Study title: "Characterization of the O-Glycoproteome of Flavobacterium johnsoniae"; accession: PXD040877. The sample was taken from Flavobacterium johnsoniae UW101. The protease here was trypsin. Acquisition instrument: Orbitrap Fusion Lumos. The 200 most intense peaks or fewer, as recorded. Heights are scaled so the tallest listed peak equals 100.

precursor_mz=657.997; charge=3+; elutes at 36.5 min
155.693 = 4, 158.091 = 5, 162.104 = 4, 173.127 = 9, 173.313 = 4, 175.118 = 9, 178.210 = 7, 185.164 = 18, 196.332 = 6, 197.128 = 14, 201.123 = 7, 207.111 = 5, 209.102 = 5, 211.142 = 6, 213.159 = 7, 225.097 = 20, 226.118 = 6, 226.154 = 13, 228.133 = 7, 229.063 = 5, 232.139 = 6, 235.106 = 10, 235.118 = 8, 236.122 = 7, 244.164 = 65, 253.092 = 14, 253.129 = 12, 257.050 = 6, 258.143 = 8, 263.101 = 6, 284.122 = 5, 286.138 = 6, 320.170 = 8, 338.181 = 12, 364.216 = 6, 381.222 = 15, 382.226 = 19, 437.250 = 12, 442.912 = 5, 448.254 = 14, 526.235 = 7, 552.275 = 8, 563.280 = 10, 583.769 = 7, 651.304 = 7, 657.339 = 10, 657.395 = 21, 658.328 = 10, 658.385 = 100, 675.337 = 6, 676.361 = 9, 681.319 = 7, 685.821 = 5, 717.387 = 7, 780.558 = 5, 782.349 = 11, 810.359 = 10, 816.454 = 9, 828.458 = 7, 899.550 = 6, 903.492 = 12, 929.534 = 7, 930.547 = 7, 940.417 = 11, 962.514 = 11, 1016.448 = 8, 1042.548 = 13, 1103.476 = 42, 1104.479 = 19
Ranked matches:
- HSLVN[Deamidated]EEMKNIIDGFPK - almost certain, 99%
Explained intensity: 26%
Backbone bonds with an ion: 11 of 16
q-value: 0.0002
Protein: Citrate synthase (Fjoh_0367, A5FN11)
Order not fixed by the main ion series: H1-S2, M8-K9, N10-I11, G14-F15, P16-K17
Fragment assignments: b2 225.10, y2-H2O 226.15, y2 244.16, IDG internal 286.14, b3-H2O 320.17, b3 338.18, b4 437.25, y4 448.25, b5 552.28, y5 563.28, y6 676.36, b6 681.32, b7 810.36, y8 903.49